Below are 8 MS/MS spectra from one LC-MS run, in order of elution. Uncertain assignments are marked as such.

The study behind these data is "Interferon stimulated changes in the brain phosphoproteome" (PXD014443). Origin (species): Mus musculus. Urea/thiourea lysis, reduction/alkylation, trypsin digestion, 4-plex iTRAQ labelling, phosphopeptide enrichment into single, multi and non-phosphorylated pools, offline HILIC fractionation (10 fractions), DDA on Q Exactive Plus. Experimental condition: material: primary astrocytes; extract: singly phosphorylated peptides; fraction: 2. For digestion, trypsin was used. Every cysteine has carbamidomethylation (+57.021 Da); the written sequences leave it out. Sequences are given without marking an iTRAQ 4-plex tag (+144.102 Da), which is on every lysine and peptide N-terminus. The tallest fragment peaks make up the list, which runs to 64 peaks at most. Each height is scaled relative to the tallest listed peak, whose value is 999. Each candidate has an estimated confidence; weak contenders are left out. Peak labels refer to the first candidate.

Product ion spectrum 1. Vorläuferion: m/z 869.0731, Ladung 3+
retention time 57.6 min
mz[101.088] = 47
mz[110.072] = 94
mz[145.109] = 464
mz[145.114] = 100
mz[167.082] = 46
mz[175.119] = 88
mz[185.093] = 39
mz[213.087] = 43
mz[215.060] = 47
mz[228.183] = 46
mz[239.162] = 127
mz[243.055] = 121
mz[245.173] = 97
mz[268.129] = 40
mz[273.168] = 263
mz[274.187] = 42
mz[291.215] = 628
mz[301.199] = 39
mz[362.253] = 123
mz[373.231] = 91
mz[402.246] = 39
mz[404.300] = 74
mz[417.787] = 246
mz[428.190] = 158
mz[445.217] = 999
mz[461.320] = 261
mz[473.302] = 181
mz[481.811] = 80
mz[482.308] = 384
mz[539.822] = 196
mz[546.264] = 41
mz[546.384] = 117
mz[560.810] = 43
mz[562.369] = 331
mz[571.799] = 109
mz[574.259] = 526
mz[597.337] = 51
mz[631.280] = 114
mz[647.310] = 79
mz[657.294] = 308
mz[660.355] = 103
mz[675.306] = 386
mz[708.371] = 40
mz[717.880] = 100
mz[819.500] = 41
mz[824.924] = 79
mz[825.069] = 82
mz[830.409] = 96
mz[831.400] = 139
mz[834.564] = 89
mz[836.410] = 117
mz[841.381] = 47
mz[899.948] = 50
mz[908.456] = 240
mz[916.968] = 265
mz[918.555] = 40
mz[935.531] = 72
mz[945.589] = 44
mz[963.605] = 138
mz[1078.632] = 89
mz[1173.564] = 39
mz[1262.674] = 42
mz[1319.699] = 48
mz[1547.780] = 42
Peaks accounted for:
145.109,cleaved tag
167.082,int PS-H2O
185.093,int PS
245.173,a(1)+
273.168,b(1)+
274.187,y(1)-NH3+
291.215,y(1)+
402.246,int EK
404.300,y(2)+
417.787,y(5)++
428.190,b(3)-NH3+
445.217,b(3)+
461.320,y(3)+
473.302,y(6)-H2O++
482.308,y(6)++
539.822,y(7)++
546.264,a(4)+
562.369,y(4)+
574.259,b(4)+
597.337,y(8)++
647.310,a(5)+
657.294,b(5)-H2O+
660.355,y(10)-H3PO4++
675.306,b(5)+
824.924,y(13)-H3PO4++
834.564,y(5)+
836.410,precursor-H3PO4+++
841.381,b(7)-H2O+
916.968,y(15)-H3PO4++
945.589,y(6)-H2O+
963.605,y(6)+
1078.632,y(7)+
1262.674,y(9)-H3PO4+
1319.699,y(10)-H3PO4+
1547.780,y(12)-H3PO4+
Candidates, best first: {"QGDETPSTNNGS(ph)DDEKTGLK": "98%"}
Modifications: phosphorylation on S12
Chemical formula: C94[13C]9H170N28[15N]3O45P
Monoisotopic mass: 2604.1918 Da

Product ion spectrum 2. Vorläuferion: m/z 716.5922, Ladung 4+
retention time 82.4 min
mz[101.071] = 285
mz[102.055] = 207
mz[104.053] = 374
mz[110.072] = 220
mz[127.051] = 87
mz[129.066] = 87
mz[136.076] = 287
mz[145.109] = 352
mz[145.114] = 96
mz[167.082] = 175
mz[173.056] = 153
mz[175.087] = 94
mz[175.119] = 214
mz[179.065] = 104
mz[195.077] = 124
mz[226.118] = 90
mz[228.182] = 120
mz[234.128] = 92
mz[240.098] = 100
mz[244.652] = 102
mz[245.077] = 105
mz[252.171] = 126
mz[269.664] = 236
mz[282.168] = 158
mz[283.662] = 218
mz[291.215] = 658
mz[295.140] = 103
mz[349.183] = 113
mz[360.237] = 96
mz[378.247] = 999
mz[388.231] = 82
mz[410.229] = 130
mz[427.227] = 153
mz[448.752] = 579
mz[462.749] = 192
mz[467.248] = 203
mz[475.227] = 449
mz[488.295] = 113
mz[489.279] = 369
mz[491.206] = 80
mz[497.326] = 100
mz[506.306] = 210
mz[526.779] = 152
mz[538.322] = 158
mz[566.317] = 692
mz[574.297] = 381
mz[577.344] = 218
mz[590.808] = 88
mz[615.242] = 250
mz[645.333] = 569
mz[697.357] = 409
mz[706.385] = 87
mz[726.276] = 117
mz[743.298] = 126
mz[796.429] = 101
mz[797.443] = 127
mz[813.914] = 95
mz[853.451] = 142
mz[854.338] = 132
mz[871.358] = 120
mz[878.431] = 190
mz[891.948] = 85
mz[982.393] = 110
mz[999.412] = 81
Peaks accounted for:
101.071,immonium Q
102.055,immonium E
104.053,immonium M
110.072,immonium H
136.076,immonium Y
145.109,cleaved tag
173.056,int GD
234.128,b(3)++
244.652,y(3)-H2O++
245.077,int DE
282.168,b(1)+
283.662,b(4)++
291.215,y(1)+
349.183,b(5)++
360.237,y(2)-H2O+
378.247,y(2)+
388.231,int KD
410.229,b(2)+
427.227,b(7)++
467.248,b(3)+
488.295,y(3)-H2O+
489.279,y(3)-NH3+
506.306,y(3)+
538.322,a(4)+
566.317,b(4)+
577.344,y(4)+
697.357,b(5)+
706.385,y(5)+
796.429,b(6)+
853.451,b(7)+
878.431,y(7)+
Candidates, best first: {"HQGVMVGMGQKDS(ph)YVGDEAQSK": "75%", "HQGVMVGMGQKDSY(ph)VGDEAQSK": "20%"}
Too few site-determining ions to place the modification firmly.

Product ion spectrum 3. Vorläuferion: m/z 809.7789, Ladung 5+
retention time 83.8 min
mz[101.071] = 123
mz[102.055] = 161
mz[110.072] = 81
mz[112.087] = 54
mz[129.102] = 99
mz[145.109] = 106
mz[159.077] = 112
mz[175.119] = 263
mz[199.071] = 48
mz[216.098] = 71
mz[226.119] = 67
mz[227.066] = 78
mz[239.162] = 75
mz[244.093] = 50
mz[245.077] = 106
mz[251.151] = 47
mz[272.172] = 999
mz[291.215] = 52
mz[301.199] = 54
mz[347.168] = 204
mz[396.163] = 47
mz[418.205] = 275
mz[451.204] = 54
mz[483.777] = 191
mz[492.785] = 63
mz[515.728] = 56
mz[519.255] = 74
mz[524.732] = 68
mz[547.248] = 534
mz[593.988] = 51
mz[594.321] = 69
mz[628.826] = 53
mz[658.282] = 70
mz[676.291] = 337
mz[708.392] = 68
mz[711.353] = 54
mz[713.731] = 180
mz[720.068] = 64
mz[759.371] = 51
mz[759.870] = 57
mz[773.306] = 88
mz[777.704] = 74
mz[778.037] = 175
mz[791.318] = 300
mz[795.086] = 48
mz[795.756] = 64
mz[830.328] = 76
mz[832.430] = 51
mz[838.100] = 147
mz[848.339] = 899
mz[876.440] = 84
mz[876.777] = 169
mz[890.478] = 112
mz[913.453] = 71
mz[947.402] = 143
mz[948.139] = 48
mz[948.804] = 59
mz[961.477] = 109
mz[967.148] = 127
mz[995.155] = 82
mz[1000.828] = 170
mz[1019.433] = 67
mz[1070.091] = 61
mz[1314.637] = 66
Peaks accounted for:
101.071,immonium Q
102.055,immonium E
112.087,immonium R-NH3
145.109,cleaved tag
159.077,int TG
175.119,y(1)+
216.098,int SQ
227.066,int ED-H2O
244.093,int QD
245.077,int ED
272.172,y(2)+
347.168,b(2)+
418.205,b(3)+
483.777,y(8)-H3PO4++
519.255,a(4)+
547.248,b(4)+
658.282,b(5)-H2O+
676.291,b(5)+
773.306,b(6)-H2O+
791.318,b(6)+
830.328,b(7)-H2O+
848.339,b(7)+
890.478,y(14)-H3PO4++
947.402,b(8)+
1070.091,y(16)-H3PO4++
Candidates, best first: {"SDAEEDGVTGSQDEEDSKPKAEEDEILNRS(ph)PR": "90%"}
Modifications: phosphorylation on S30
Chemical formula: C153[13C]9H263N45[15N]3O70P
Monoisotopic mass: 4043.8446 Da

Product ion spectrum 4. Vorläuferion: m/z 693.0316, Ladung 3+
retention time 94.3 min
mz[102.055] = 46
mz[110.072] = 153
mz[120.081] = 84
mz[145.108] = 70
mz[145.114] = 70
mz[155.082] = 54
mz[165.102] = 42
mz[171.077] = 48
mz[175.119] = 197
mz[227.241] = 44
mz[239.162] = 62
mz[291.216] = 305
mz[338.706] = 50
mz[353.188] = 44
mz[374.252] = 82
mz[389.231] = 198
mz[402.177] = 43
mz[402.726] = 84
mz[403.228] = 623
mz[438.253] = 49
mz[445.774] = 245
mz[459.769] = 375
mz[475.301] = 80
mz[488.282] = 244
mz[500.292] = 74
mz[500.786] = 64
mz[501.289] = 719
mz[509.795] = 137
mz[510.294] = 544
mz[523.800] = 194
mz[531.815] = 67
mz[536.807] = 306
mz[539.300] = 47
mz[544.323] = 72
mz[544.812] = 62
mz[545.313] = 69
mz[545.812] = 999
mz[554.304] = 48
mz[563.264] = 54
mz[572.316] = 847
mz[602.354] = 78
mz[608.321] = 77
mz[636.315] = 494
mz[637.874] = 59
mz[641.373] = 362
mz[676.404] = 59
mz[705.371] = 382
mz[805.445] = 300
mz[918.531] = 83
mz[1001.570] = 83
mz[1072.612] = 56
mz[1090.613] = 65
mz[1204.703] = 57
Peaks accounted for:
102.055,immonium E
145.108,cleaved tag
291.216,y(1)+
338.706,b(3)++
353.188,y(5)-H3PO4++
374.252,y(2)-CH4SO+
402.177,y(5)++
403.228,b(4)++
438.253,y(2)+
459.769,b(5)++
475.301,y(3)-CH4SO+
501.289,b(6)-H2O++
510.294,b(6)++
536.807,b(7)-H2O++
539.300,y(3)+
545.812,b(7)++
602.354,b(8)++
608.321,y(4)-H3PO4+
637.874,b(9)++
676.404,b(3)+
705.371,y(5)-H3PO4+
805.445,b(4)+
918.531,b(5)+
1001.570,b(6)-H2O+
1072.612,b(7)-H2O+
1090.613,b(7)+
Candidates, best first: {"MQKEITALAPS(ph)TM(ox)K": "95%"}
Modifications: phosphorylation on S11 and oxidation on M13
Chemical formula: C78[13C]9H154N20[15N]3O28PS2
Monoisotopic mass: 2076.0726 Da

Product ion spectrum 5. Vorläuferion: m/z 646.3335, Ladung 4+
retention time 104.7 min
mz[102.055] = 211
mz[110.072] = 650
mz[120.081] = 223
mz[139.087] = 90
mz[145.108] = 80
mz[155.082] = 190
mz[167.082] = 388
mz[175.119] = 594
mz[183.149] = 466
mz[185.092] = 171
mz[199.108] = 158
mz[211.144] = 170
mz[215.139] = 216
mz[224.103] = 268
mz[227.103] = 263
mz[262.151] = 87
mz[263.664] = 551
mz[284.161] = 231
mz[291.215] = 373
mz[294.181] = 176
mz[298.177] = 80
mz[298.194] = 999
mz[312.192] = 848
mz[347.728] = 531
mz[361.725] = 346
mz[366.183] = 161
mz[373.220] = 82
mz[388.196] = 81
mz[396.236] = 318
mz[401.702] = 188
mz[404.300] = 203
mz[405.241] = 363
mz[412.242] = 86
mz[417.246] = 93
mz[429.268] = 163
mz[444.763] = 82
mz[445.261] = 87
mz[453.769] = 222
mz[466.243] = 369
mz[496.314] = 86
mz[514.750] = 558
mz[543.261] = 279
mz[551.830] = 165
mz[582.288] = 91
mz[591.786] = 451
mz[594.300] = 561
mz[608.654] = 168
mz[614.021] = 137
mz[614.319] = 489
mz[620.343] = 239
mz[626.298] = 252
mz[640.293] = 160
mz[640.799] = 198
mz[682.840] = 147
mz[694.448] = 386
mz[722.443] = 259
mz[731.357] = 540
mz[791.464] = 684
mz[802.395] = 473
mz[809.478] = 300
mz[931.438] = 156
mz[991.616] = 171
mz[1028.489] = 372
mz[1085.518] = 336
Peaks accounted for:
102.055,immonium E
110.072,immonium H
120.081,immonium F
145.108,cleaved tag
155.082,int PG
167.082,int SP-H2O
175.119,y(1)+
183.149,int PL-CO
185.092,int SP
199.108,int PE-CO
211.144,int PL
215.139,b(2)++
227.103,int PE
262.151,y(2)+
263.664,b(3)++
284.161,int PVS
294.181,int PPV
298.177,int SPL
312.192,b(4)++
361.725,b(5)++
366.183,y(6)++
396.236,b(6)-H2O++
401.702,y(7)++
405.241,b(6)++
412.242,b(2)-NH3+
429.268,b(2)+
444.763,b(7)-H2O++
445.261,b(7)-H2O++ isotope
453.769,b(7)++
466.243,y(4)+
514.750,y(9)++
543.261,y(10)++
551.830,b(9)-H2O++
591.786,y(11)++
594.300,y(5)+
626.298,y(12)-H3PO4++
682.840,y(13)-H3PO4++
694.448,a(5)+
722.443,b(5)+
731.357,y(6)+
791.464,b(6)-H2O+
802.395,y(7)+
809.478,b(6)+
931.438,y(8)+
1028.489,y(9)+
1085.518,y(10)+
Candidates, best first: {"RQPPVSPLTLS(ph)PGPEAHQGFSR": "85%", "RQPPVSPLT(ph)LSPGPEAHQGFSR": "10%"}
Too few site-determining ions to place the modification firmly.
Modifications: phosphorylation on S11
Chemical formula: C108[13C]3H177N33[15N]O35P
Monoisotopic mass: 2581.2924 Da

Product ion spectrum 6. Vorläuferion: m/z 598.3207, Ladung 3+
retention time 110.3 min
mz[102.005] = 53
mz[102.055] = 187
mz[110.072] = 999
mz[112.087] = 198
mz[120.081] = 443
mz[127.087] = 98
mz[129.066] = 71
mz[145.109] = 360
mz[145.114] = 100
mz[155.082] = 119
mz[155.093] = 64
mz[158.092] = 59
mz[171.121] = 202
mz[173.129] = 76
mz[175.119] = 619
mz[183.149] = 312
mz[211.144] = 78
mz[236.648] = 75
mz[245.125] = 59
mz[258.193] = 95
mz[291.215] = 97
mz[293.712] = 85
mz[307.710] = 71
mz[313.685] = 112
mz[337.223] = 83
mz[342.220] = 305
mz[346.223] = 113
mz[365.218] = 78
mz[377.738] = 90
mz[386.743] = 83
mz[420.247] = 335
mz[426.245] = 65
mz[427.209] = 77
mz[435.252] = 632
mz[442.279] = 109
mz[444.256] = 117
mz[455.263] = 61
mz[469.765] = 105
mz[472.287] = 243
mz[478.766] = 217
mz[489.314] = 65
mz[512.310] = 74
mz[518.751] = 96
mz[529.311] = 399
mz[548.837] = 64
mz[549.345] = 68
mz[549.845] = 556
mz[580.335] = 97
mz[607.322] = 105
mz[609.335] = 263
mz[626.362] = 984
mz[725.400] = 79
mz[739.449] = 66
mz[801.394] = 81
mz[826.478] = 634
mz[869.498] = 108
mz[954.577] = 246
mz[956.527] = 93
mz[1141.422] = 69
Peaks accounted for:
112.087,immonium R-NH3
127.087,int PG-CO
145.109,cleaved tag
155.082,int PG
158.092,y(1)-NH3+
175.119,y(1)+
183.149,int LP-CO
211.144,int LP
236.648,y(4)++
245.125,y(2)-NH3+
258.193,b(1)+
307.710,b(4)++
313.685,y(6)++
342.220,b(5)-H3PO4++
365.218,int LPGP
377.738,b(6)-H3PO4++
435.252,b(7)-H3PO4++
455.263,y(4)-NH3+
472.287,y(4)+
478.766,b(8)-H3PO4++
518.751,b(8)-H2O++
529.311,y(5)+
609.335,y(6)-NH3+
626.362,y(6)+
739.449,y(7)+
826.478,y(8)+
869.498,b(7)-H3PO4+
956.527,b(8)-H3PO4+
Candidates, best first: {"LLRSS(ph)ADSLPGPISR": "85%", "LLRS(ph)SADSLPGPISR": "10%"}
Too few site-determining ions to place the modification firmly.
Modifications: phosphorylation on S5
Chemical formula: C71[13C]3H130N22[15N]O26P
Monoisotopic mass: 1791.9366 Da

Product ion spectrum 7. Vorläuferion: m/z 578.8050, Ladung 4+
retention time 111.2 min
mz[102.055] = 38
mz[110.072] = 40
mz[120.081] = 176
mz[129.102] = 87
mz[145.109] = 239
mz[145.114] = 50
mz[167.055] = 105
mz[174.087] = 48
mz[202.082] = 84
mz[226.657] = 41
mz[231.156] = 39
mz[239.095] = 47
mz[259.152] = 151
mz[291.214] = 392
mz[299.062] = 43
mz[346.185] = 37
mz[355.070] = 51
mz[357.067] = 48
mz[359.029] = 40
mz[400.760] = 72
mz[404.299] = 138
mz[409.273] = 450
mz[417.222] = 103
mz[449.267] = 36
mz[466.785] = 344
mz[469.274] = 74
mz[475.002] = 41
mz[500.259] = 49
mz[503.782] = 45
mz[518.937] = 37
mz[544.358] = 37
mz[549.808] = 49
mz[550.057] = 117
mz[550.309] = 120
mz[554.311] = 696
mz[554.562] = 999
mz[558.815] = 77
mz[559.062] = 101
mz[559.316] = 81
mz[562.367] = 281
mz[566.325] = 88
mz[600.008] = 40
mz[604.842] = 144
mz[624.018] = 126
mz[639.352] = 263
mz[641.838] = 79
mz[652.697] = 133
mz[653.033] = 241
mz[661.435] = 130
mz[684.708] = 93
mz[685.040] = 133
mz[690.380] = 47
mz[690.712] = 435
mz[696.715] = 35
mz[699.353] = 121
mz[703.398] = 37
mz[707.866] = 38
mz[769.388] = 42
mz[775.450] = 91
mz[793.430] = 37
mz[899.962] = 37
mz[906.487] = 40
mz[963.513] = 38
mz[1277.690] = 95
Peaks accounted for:
102.055,immonium E
120.081,immonium F
145.109,cleaved tag
231.156,a(1)+
259.152,b(1)+
291.214,y(1)+
346.185,b(2)+
400.760,y(6)-NH3++
404.299,y(2)+
409.273,y(6)++
417.222,b(3)+
466.785,y(7)++
469.274,b(6)++
500.259,b(4)-H2O+
503.782,b(7)-H3PO4++
544.358,y(4)-H2O+
554.311,precursor-H3PO4++++
554.562,precursor-H3PO4++++ isotope
562.367,y(4)+
604.842,y(9)++
639.352,y(10)-H3PO4++
641.838,b(9)-H3PO4++
661.435,y(5)+
699.353,b(10)-H3PO4++
775.450,y(11)-H3PO4++
1277.690,y(10)-H3PO4+
Candidates, best first: {"NSATFKS(ph)FEDRVGTIK": "99%"}
Modifications: phosphorylation on S7
Chemical formula: C91[13C]9H163N25[15N]3O32P
Monoisotopic mass: 2311.1939 Da

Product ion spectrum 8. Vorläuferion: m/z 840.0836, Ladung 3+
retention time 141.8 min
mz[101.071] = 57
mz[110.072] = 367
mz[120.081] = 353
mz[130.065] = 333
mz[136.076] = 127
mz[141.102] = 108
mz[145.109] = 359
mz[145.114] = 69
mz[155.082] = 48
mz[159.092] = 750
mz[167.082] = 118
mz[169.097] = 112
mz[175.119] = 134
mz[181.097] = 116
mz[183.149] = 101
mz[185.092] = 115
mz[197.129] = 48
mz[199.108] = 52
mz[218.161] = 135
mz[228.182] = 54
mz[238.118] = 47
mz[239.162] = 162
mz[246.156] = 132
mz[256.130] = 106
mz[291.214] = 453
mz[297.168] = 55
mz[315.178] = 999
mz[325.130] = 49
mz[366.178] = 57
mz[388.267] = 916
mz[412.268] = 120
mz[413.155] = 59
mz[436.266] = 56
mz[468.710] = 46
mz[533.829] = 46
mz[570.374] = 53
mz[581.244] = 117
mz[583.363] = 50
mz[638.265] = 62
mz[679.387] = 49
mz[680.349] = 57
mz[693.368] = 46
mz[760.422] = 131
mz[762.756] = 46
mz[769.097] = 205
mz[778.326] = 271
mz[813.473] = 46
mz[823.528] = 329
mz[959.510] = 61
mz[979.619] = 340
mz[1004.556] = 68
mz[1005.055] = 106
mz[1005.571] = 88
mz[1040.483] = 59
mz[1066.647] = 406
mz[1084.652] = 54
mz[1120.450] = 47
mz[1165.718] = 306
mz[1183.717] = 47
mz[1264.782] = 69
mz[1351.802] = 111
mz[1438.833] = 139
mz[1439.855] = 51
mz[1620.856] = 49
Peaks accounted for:
141.102,int PA-CO
145.109,cleaved tag
159.092,immonium W
169.097,int PA
197.129,int VP
218.161,a(1)+
246.156,b(1)+
291.214,y(1)+
315.178,b(2)-H3PO4+
388.267,y(2)+
412.268,y(6)-H3PO4++
413.155,b(2)+
533.829,y(9)-H3PO4++
570.374,y(4)-H3PO4+
581.244,b(4)+
583.363,y(10)-H3PO4++
638.265,b(5)+
778.326,b(7)-H2O+
823.528,y(6)-H3PO4+
979.619,y(8)-H3PO4+
1004.556,y(19)-H3PO4++
1005.055,y(19)-H3PO4++ isotope
1066.647,y(9)-H3PO4+
1165.718,y(10)-H3PO4+
1264.782,y(11)-H3PO4+
Candidates, best first: {"TS(ph)PAGGTWSSVVSGVPRLS(ph)PK": "99%"}
Modifications: phosphorylation on S2 and phosphorylation on S19
Chemical formula: C99[13C]6H174N28[15N]2O37P2
Monoisotopic mass: 2517.2273 Da